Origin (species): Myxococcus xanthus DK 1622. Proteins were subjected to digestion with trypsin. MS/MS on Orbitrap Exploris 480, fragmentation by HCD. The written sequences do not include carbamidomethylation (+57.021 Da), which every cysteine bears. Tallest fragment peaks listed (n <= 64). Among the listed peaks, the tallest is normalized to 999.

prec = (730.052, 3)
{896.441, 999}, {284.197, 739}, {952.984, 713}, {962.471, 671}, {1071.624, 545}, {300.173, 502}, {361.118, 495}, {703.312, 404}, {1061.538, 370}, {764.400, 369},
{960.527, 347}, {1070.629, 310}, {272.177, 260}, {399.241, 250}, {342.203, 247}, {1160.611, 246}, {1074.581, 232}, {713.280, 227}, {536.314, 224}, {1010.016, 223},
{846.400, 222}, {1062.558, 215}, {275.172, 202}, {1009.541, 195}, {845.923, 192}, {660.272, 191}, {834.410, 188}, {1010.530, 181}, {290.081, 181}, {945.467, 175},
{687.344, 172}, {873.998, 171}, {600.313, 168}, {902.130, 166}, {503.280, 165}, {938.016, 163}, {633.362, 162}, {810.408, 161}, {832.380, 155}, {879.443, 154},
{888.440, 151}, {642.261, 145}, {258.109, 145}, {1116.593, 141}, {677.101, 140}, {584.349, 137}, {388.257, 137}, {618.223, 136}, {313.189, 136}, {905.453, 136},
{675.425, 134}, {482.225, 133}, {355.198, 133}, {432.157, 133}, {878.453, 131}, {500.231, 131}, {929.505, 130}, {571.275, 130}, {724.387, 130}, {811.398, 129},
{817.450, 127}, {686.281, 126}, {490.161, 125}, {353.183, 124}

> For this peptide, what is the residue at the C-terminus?
K (lysine).

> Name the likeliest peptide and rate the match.
GLLITACQEKNPVMFLEPK
How sure: very high
Close rivals: none close

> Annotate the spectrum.
896.441,y_15++
284.197,b_3
952.984,y_16++
764.400,y_6
960.527,y_8
1074.581,y_9
1009.541,y_17++
845.923,y_14++
633.362,y_5
810.408,y_13++
355.198,y_3-H2O
724.387,parent-NH3+++

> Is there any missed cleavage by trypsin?
1, C-terminal to K10.

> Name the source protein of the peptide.
2-oxoisovalerate dehydrogenase complex, E1 component, beta subunit (MXAN_4565, Q1D3P0), residues 148 to 166.